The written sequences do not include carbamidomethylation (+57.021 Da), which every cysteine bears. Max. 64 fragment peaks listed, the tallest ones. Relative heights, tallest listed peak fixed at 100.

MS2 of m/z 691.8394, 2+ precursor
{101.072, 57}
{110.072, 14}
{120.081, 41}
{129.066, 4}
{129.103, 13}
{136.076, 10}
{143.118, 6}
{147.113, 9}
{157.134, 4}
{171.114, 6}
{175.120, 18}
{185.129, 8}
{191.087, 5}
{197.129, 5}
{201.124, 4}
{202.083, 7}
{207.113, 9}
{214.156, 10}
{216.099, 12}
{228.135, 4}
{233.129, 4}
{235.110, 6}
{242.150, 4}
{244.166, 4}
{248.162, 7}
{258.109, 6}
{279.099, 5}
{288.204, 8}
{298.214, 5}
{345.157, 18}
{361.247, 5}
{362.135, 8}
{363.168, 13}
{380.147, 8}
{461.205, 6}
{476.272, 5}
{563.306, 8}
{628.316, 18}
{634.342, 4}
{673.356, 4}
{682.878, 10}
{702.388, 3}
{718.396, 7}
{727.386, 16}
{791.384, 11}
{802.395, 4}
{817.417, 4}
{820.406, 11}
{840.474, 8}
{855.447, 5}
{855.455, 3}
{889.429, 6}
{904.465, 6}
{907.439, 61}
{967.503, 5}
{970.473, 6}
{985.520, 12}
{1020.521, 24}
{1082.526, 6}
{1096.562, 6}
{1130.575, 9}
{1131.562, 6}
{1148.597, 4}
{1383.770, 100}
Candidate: FSQISEGASDLTK, very likely, 90%
Calculated mass: 1381.6725 Da
Precursor mass error: -6.0 ppm
Intensity explained: 47%
Bonds covered: 10 of 12
Protein match: histidine kinase (SRIMR7_11475, A0ABY3YXP7)
Residues: 302-314
Species: Streptomyces rimosus
Fragment assignments: 147.113 (y1); 248.162 (y2); 361.247 (y3); 476.272 (y4); 563.306 (y5); 634.342 (y6); 820.406 (y8); 907.439 (y9); 1020.521 (y10); 1148.597 (y11); 235.110 (b2); 363.168 (b3); 129.103 (y1-H2O); 673.356 (y7-H2O); 802.395 (y8-H2O); 889.429 (y9-H2O); 1130.575 (y11-H2O); 1131.562 (y11-NH3); 345.157 (b3-H2O); 207.113 (a2); 216.099 (int(GAS)); 258.109 (int(EGA)); 101.072 (Imm-Q); 120.081 (Imm-F)

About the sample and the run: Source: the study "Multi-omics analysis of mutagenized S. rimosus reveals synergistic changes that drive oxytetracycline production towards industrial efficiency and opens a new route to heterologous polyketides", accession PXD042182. This sample is of Streptomyces rimosus subsp. rimosus origin. Conditions of this sample: material: cells. Protease: trypsin. Acquisition instrument: Q Exactive HF. The peak lists were processed by MaxQuant, which moves fragments of known charge to their 1+ m/z.